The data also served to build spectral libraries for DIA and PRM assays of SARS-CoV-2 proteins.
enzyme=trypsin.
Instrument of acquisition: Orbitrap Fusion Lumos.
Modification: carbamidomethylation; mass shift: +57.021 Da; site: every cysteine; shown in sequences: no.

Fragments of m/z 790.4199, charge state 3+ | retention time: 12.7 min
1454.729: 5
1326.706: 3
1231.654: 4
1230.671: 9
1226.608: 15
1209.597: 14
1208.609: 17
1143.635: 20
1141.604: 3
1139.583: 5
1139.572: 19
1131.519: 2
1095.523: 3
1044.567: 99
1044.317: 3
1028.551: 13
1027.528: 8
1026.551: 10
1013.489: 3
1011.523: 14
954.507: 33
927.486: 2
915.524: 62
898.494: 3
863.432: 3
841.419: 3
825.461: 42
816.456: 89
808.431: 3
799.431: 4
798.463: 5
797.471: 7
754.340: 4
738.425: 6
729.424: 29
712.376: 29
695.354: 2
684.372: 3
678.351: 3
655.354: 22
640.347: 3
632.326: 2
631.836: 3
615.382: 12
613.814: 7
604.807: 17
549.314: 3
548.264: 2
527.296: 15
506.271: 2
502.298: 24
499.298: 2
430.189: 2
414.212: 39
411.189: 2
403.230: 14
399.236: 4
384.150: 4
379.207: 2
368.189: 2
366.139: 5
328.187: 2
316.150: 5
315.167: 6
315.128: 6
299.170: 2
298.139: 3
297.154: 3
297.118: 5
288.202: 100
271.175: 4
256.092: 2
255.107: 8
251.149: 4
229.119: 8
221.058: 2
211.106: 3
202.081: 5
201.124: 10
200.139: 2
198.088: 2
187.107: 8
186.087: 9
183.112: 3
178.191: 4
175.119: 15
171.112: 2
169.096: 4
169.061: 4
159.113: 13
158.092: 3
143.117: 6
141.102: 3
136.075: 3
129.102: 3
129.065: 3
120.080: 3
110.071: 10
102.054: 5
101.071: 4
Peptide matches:
1) LYHIQGIEGQSVEVSNIVDIR - 99%
Elemental formula: C104H169N29O34
Precursor error: -0.3 ppm
Matched intensity: 85%
Measured neutral mass: 2368.238 Da
Order not fixed by the main ion series: L1-H3
Ions assigned:
101.07 immonium Q
102.05 immonium E
110.07 immonium H
136.08 immonium Y
143.12 int. GI-CO
158.09 y1-NH3
159.11 int. SV-CO
169.10 int. SV-H2O
171.11 int. GI
175.12 y1
186.09 int. QG
187.11 int. SV
201.12 int. VE-CO
202.08 int. SN
211.11 int. VE-H2O
229.12 int. VE
251.15 int. HI
271.18 y2-NH3
288.20 y2
297.12 int. EGQ-H2O
297.15 int. QSV-H2O
298.14 int. SVE-H2O
299.17 int. IQG
315.13 int. EGQ
315.17 int. QSV
316.15 int. SVE
328.19 int. VEV
379.21 int. HIQ
403.23 y3
414.21 b3
499.30 a4
502.30 y4
506.27 b9^2
527.30 b4
604.81 b11-H2O^2
613.81 b11^2
615.38 y5
655.35 b5
695.35 b6-NH3
712.38 b6
729.42 y6
797.47 a7
799.43 y7-NH3
808.43 b7-NH3
816.46 y7
825.46 b7
898.49 y8-NH3
915.52 y8
954.51 b8
1011.52 b9
1026.55 y9-H2O
1044.57 y9
1139.58 b10
1143.64 y10
1208.61 b11-H2O
1209.60 b11-NH3
1226.61 b11
1230.67 y11
1454.73 b13